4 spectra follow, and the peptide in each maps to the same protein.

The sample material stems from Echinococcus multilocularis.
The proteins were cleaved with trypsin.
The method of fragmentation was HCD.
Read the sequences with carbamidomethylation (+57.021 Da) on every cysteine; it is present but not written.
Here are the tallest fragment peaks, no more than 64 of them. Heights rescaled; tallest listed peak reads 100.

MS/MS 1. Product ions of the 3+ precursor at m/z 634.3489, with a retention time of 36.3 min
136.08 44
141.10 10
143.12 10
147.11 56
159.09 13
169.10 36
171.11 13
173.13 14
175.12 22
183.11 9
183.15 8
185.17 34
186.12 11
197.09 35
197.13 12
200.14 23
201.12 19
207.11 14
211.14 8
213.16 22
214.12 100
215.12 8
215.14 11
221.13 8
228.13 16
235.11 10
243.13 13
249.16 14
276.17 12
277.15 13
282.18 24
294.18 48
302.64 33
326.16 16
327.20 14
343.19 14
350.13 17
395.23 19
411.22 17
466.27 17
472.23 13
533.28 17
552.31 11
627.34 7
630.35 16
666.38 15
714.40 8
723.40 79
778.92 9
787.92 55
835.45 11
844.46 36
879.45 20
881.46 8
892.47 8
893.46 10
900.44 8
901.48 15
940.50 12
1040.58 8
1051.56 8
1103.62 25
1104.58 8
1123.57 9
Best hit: VNLEWRPPGSVTVATFK 99%
Ions assigned: 143.12 = int VA-28, 147.11 = y1, 159.09 = imm W, 171.11 = int VA, 173.13 = int VT-28, 183.11 = int VT-18, 186.12 = a2, 197.09 = b2-17, 200.14 = int NL-28, 201.12 = int VT, 214.12 = b2, 215.14 = int LE-28, 228.13 = int NL, 243.13 = int LE, 276.17 = y2-18, 277.15 = y2-17, 294.18 = y2, 327.20 = b3, 343.19 = int WR, 395.23 = y3, 466.27 = y4, 552.31 = y11^2, 630.35 = y12^2, 666.38 = y6, 723.40 = y13^2, 778.92 = y14-18^2, 787.92 = y14^2, 835.45 = y8-17, 844.46 = y15^2, 892.47 = y9-17, 901.48 = y16^2, 1103.62 = y11

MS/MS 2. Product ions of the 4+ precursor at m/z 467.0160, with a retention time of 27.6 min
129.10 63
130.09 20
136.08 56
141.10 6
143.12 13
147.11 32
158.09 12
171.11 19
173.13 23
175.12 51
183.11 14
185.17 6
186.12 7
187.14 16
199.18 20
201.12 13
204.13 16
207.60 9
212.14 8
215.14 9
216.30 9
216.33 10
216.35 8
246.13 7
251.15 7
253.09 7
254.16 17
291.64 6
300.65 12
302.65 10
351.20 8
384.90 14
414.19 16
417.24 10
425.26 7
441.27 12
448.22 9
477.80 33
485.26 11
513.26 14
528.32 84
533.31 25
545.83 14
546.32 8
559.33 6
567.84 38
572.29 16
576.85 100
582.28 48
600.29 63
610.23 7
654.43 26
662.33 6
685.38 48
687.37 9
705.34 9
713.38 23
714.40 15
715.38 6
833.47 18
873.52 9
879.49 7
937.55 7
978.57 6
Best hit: RPCVSLPTGSRPVIAVR 90%
Ions assigned: 143.12 = int AV-28, 158.09 = y1-17, 171.11 = int AV, 173.13 = int SL-28, 175.12 = y1, 183.11 = int SL-18, 201.12 = int SL, 207.60 = b3^2, 254.16 = b2, 291.64 = b5-18^2, 300.65 = b5^2, 384.90 = y11^3, 414.19 = b3, 477.80 = y9^2, 485.26 = a4, 513.26 = b4, 528.32 = y10^2, 567.84 = y11-18^2, 572.29 = a5, 576.85 = y11^2, 582.28 = b5-18, 600.29 = b5, 654.43 = y6, 685.38 = a6, 713.38 = b6, 937.55 = y9-17

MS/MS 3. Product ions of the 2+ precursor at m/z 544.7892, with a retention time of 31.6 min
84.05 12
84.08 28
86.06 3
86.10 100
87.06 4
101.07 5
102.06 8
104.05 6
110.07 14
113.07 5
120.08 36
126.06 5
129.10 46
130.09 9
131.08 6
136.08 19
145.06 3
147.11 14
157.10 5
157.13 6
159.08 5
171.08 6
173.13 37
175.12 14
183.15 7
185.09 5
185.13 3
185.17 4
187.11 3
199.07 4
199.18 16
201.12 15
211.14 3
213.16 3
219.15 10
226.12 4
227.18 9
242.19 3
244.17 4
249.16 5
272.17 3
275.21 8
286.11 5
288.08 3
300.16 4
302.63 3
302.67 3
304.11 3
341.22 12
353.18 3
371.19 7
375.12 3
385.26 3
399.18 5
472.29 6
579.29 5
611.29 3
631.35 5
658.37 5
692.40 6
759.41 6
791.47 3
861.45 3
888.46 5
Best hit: SLETWSPLR 99%
Ions assigned: 84.05 = imm E-18, 86.10 = imm L/I, 102.06 = imm E, 173.13 = a2, 175.12 = y1, 201.12 = b2, 385.26 = y3, 472.29 = y4, 658.37 = y5, 759.41 = y6, 888.46 = y7

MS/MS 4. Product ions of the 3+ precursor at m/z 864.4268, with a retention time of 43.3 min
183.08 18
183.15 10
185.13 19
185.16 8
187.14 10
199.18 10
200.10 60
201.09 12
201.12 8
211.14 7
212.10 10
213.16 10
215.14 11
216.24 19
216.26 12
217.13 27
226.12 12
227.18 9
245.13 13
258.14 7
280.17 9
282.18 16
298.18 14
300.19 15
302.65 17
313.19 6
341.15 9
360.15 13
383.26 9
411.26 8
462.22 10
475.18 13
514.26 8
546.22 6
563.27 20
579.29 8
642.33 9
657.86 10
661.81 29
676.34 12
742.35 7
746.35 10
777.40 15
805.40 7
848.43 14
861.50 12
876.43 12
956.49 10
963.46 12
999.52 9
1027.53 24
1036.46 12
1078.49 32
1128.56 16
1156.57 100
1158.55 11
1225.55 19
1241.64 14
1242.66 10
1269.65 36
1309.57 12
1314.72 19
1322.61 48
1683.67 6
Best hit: DMTLREPLAELPFDDATLTDAEK 99%
Ions assigned: 183.08 = int AE-18, 183.15 = int PL-28, 185.13 = int LA, 187.14 = int TL-28, 201.09 = int AE, 211.14 = int PL, 215.14 = int TL, 217.13 = int PF-28, 245.13 = int PF, 258.14 = y2-18, 282.18 = int PLA, 360.15 = int PFD, 462.22 = y4, 475.18 = int PFDD, 514.26 = b9^2, 563.27 = y5, 661.81 = y12^2, 676.34 = y6, 746.35 = b6, 777.40 = y7, 848.43 = y8, 956.49 = b8, 963.46 = y9, 1027.53 = b9, 1078.49 = y10, 1128.56 = a10, 1156.57 = b10, 1158.55 = b21^2, 1225.55 = y11, 1269.65 = b11, 1322.61 = y12

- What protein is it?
  Chromatin assembly factor 1 subunit b (EmuJ_000461100, A0A068Y5B3).

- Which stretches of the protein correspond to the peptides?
  DMTLREPLAELPFDDATLTDAEK (32-54), VNLEWRPPGSVTVATFK (95-111), SLETWSPLR (223-231), RPCVSLPTGSRPVIAVR (418-434).

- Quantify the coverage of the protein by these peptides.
  They cover 66 of 667 residues (10%).